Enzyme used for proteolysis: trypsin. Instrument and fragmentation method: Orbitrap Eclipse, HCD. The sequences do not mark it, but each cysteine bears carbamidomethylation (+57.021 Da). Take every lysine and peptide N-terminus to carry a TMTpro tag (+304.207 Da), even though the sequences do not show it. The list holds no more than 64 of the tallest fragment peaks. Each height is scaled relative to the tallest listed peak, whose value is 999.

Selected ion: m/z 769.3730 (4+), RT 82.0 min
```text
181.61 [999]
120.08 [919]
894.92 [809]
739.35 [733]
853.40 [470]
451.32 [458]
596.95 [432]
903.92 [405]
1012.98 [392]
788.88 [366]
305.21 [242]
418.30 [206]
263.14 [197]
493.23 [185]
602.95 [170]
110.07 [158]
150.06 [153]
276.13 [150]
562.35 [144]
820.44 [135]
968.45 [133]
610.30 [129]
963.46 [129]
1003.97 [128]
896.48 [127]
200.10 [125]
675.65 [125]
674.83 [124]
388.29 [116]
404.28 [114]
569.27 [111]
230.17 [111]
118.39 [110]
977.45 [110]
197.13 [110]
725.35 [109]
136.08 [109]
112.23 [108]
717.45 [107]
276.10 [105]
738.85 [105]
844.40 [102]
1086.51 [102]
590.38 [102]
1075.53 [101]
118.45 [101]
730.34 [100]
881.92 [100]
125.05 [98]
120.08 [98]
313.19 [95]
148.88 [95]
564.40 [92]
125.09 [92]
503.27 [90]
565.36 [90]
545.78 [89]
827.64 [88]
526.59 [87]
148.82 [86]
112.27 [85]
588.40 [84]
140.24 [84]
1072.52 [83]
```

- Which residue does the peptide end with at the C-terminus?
  Methionine [M].

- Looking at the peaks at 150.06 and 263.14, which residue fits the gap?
  The distance between the peaks is 113.08, which fits the residue mass of leucine or isoleucine (L/I), 113.08.

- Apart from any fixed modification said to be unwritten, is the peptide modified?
  No modification to report.

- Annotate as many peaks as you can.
  y1 (150.06), y2 (263.14), b5 (896.48), b7 2+ (545.78), b8 2+ (610.30), b9 2+ (674.83), b10 2+ (739.35), b10 3+ (493.23), b11 2+ (788.88), b12 2+ (853.40), b12 3+ (569.27), b13 2+ (903.92), b13 3+ (602.95), b14 2+ (977.45), b15 2+ (1012.98), b15 3+ (675.65), b16 2+ (1086.51), b10-H2O 2+ (730.34), b12-H2O 2+ (844.40), b13-H2O 2+ (894.92), b14-H2O 2+ (968.45), b15-H2O 2+ (1003.97), internal-QA (200.10), internal-FQ (276.13), internal-IAQ (313.19), immonium H (110.07), immonium F (120.08), tag ion (305.21)

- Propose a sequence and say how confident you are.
  PEEVHHGEEEVETFAFQAEIAQLM (0.99)

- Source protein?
  Heat shock protein HSP 90-beta (HSP90AB1, P08238), residues 2 to 25.

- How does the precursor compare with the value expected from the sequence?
  -1.1 ppm, based on a calculated m/z of 769.3739.

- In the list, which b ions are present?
  b5, b7, b8, b9, b10, b11, b12, b13, b14, b15 and b16.

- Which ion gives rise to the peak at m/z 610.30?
  mz=610.30; ion=b8 2+; description=the first 8 residues (PEEVHHGE), charge 2+